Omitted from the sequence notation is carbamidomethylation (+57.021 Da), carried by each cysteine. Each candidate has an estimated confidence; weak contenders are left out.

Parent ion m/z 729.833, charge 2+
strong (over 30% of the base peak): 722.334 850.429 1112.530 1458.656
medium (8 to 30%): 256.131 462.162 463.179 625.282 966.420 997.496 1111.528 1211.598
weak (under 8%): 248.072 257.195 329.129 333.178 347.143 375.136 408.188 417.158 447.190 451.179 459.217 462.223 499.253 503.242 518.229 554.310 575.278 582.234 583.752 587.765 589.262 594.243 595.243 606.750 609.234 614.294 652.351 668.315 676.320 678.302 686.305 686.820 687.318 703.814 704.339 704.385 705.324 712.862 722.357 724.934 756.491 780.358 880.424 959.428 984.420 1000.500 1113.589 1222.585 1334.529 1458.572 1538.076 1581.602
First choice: SCVDFKPYEGEK
Posterior probability: 99%
PTMs: only the fixed ones
Share of listed intensity explained: 67%
Bonds covered: 9 of 11
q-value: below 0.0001
Neutral mass: 1457.651 Da
Residues the ladder does not order: G10-K12
Ions assigned: 248.072 = b2+; 329.129 = b3-H2O+; 333.178 = y3+; 347.143 = b3+; 375.136 = internal-CVD; 447.190 = internal-PYEG; 462.162 = b4+; 462.223 = y4+; 499.253 = y8++; 583.752 = b10-NH3++; 609.234 = b5+; 625.282 = y5+; 686.305 = y11++; 704.339 = y6-H2O+; 722.334 = y6+; 850.429 = y7+; 997.496 = y8+; 1112.530 = y9+; 1211.598 = y10+; 1458.656 = precursor+

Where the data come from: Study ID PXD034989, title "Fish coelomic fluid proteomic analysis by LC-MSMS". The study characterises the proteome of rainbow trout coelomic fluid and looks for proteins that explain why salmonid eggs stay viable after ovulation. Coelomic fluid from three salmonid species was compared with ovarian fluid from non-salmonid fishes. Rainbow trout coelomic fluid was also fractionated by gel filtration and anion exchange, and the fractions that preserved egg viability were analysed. For digestion, trypsin was used. Instrument of acquisition: timsTOF Pro.